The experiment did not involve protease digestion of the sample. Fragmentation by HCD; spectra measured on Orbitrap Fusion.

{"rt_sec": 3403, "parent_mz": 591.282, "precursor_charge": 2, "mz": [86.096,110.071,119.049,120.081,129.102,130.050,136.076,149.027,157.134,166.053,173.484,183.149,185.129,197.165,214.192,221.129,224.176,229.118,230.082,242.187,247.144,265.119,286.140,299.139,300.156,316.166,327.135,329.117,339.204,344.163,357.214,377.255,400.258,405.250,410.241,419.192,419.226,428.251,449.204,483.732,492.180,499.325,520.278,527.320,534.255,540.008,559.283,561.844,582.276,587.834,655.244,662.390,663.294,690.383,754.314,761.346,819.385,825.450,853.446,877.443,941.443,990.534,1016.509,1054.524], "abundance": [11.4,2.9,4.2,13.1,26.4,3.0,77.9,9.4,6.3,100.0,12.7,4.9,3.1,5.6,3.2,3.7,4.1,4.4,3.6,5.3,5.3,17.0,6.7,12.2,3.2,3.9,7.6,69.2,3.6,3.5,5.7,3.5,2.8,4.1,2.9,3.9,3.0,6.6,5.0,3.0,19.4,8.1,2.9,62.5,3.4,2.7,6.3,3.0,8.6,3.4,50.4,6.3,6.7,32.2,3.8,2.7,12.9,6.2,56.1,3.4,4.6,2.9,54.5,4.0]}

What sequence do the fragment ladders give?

A precursor at m/z 591.282 with charge 2+ means a neutral mass of 1180.549 Da.

y-ion ladder, read starting at the C-terminus, from H2O plus a proton (19.018):
y1 166.053: +147.035 = M(+15.99)
y2 329.117: +163.064 = Y
y3 492.180: +163.063 = Y
y4 655.244: +163.064 = Y
y5 754.314: +99.070 = V
Taking the last y ion from MH+ leaves 427.24 = an unassigned stretch

b ions, from the N-terminus, starting at a proton (1.007):
b2 242.187: +241.180 = possibly K + L/I (order not shown)
b3 357.214: +115.027 = D
b4 428.251: +71.037 = A
b5 527.320: +99.069 = V
b6 690.383: +163.063 = Y
b7 853.446: +163.063 = Y
b8 1016.509: +163.063 = Y
Last b ion to MH+ minus water: 147.04 = M(+15.99)

Putting the steps together: <gap 241.180>DAVYYYM[+15.9949]. This is not a full sequence.

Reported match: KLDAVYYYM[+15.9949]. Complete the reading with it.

KL weighs 241.179, for the gap of 241.180.
Calculated mass 1180.547 Da; observed 1180.549 Da.

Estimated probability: 99%
Explained peaks: 166.053 [y1], 136.076 [immonium Y], 329.117 [y2], 527.320 [b5], 853.446 [b7], 1016.509 [b8], 655.244 [y4], 690.383 [b6], 492.180 [y3], 265.119 [y2-64], 299.139 [int. YY-28], 86.096 [immonium L/I], 582.276 [precursor-18^2+], 499.325 [a5], 327.135 [int. YY], 286.140 [int. DAV], 428.251 [b4], 662.390 [a6], 559.283 [precursor-64^2+], 825.450 [a7], 357.214 [b3], 242.187 [b2], 449.204 [int. DAVY], 229.118 [int. LD], 224.176 [b2-18], 754.314 [y5], 339.204 [b3-18], 214.192 [a2], 300.156 [int. LDA], 410.241 [b4-18], 400.258 [a4], 761.346 [y6-64]